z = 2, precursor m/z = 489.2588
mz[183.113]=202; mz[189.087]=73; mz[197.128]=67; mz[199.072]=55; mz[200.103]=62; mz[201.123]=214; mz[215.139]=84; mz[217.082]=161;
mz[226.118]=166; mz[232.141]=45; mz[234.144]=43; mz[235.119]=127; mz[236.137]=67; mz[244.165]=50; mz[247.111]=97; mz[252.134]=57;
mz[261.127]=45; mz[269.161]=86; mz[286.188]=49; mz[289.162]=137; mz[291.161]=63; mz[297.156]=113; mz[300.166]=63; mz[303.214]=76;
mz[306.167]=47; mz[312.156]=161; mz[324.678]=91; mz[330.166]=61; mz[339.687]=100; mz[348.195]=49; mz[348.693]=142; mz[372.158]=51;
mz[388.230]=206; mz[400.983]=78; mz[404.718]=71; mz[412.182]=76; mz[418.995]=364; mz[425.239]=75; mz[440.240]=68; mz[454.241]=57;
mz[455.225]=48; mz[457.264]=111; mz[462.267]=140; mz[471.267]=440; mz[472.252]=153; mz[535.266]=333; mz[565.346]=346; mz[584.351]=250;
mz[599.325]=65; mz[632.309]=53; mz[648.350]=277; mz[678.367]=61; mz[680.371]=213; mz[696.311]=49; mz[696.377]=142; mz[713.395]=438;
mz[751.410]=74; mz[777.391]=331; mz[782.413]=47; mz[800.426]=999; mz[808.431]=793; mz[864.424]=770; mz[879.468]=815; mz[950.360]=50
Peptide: ISEIM[+15.9949]VNR, probability 99%
Matched intensity: 46%; Bond coverage: 6 of 7; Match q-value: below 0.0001; Protein match: GTP pyrophosphokinase (relA, Q8KC80); Protein positions: 113-120; Protein's organism: Chlorobaculum tepidum
Assignments: b2-H2O (183.113), b2 (201.123), y2 (289.162), b3-H2O (312.156), y5(2+) (324.678), b3 (330.166), y3 (388.230), b4-H2O (425.239), y4-CH4SO (471.267), y4 (535.266), y5-CH4SO (584.351), y5 (648.350), y6-CH4SO (713.395), y6 (777.391), y7-CH4SO (800.426), y7 (864.424)

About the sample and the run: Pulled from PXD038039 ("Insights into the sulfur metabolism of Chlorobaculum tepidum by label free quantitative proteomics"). Taxonomy: Chlorobaculum tepidum TLS. Conditions of this sample: material: whole cell lysate; time: 40 hours post incubation. The digesting enzyme was trypsin. The fragmentation method was HCD.